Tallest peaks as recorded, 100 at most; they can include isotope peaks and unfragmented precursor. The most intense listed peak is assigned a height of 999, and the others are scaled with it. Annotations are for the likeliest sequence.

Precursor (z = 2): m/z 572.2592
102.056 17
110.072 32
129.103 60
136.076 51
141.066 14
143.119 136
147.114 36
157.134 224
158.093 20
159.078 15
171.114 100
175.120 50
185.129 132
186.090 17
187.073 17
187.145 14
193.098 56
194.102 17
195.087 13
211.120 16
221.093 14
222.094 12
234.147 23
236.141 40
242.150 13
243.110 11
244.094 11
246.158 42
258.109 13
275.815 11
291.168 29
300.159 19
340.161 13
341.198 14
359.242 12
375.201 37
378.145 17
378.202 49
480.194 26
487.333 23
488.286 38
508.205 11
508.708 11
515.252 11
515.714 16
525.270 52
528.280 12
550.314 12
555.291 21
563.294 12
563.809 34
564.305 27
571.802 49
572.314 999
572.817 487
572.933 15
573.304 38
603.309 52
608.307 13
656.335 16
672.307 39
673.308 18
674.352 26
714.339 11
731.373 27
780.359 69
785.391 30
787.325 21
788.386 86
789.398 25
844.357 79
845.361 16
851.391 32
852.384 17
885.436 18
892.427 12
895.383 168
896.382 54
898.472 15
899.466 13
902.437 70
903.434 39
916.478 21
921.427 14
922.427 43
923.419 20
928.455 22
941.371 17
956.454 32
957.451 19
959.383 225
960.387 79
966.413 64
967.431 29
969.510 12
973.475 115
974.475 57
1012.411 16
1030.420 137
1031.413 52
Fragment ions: y(1) at 147.11; y(2) at 234.15; y(3) at 291.17; y(4) at 378.20; y(5) at 525.27; y(6) at 672.31; y(8) at 844.36; y(9) at 959.38; y(9)++ at 480.19; y(10) at 1030.42; y(10)++ at 515.71; b(2) at 185.13; b(3) at 300.16; y(1)-H2O at 129.10; y(6)-CH4SO at 608.31; y(8)-CH4SO at 780.36; y(9)-CH4SO at 895.38; y(9)-H2O at 941.37; y(10)-H2O at 1012.41; a(2) at 157.13; internal-ADG at 244.09; y(6) M+1 at 673.31; y(8) M+1 at 845.36; y(9)-CH4SO M+1 at 896.38; y(9) M+1 at 960.39
Putative peptide: LADGDM[+15.9949]FSGSK - almost certain
Modified residues: oxidation on M6; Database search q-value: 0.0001; Protein match: Outer membrane protein assembly factor BamA (bamA, A0A4P6HHS7); Residues: 508-518; Stretches of unproven order: G4-D5
Likely also present: AVANGQDIEAR, 2+, precursor 572.29. Ions: b(2) at 171.11; y(1) at 175.12; b(3) at 242.15; y(2) at 246.16; y(3) at 375.20; y(4) at 488.29; y(5) at 603.31; y(6) at 731.37; y(8) at 902.44; y(9) at 973.48

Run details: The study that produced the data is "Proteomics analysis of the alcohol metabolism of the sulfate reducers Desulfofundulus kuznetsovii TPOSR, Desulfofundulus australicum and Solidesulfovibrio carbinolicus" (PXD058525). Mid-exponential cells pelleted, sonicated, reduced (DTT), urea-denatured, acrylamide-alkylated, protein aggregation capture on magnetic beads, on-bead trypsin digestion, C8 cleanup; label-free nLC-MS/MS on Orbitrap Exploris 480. The proteins underwent trypsin digestion. Fragmentation by HCD; spectra measured on Orbitrap Exploris 480.